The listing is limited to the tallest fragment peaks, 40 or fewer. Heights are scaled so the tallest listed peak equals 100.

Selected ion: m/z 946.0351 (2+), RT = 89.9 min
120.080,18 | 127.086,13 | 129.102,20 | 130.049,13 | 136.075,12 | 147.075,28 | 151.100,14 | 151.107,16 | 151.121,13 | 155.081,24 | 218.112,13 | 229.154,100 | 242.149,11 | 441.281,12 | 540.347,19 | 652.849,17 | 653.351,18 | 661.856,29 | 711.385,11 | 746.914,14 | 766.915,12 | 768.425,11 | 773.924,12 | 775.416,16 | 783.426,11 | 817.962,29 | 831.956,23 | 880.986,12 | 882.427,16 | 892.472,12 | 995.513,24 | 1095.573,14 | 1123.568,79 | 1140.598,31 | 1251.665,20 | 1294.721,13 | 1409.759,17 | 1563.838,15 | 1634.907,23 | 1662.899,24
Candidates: {"GPVDEVRELQKAIGAVPL": "99%"}
PTMs: none
Formula: C84H143N23O26
Error: -1.0 ppm
Share of listed intensity explained: 57%
Cleavages seen: 9 of 17
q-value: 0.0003
Source protein: Cathepsin D (CTSD, P07339)
Protein's organism: Homo sapiens
Measured neutral mass: 1890.056 Da
Residues the ladder does not order: G1-P2, V3-E8, I13-G14, P17-L18
Marked peaks:
120.080,18 <?> | 127.086,13 <a(2)+> | 129.102,20 <?> | 130.049,13 <?> | 136.075,12 <?> | 147.075,28 <?> | 151.100,14 <?> | 151.107,16 <?> | 151.121,13 <?> | 155.081,24 <b(2)+> | 218.112,13 <?> | 229.154,100 <y(2)+> | 242.149,11 <internal LQ> | 441.281,12 <internal LQKA> | 540.347,19 <?> | 652.849,17 <b(12)-H2O++> | 653.351,18 <b(12)-H2O++ M+1> | 661.856,29 <b(12)++> | 711.385,11 <?> | 746.914,14 <b(14)++> | 766.915,12 <?> | 768.425,11 <?> | 773.924,12 <?> | 775.416,16 <?> | 783.426,11 <?> | 817.962,29 <?> | 831.956,23 <b(16)++> | 880.986,12 <?> | 882.427,16 <b(8)+> | 892.472,12 <?> | 995.513,24 <b(9)+> | 1095.573,14 <a(10)+> | 1123.568,79 <b(10)+> | 1140.598,31 <?> | 1251.665,20 <b(11)+> | 1294.721,13 <?> | 1409.759,17 <?> | 1563.838,15 <b(15)+> | 1634.907,23 <a(16)+> | 1662.899,24 <b(16)+>

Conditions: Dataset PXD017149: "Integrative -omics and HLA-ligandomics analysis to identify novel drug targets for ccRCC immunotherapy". The sample comes from Homo sapiens. Recorded for this sample: material: tumor tissue; clinical group: clear cell renal cell carcinoma; extract: HLA class II peptides (Tü39 and L243 immunoprecipitation). A protease was not used on the sample before the peptides were measured. Acquired on LTQ Orbitrap with HCD.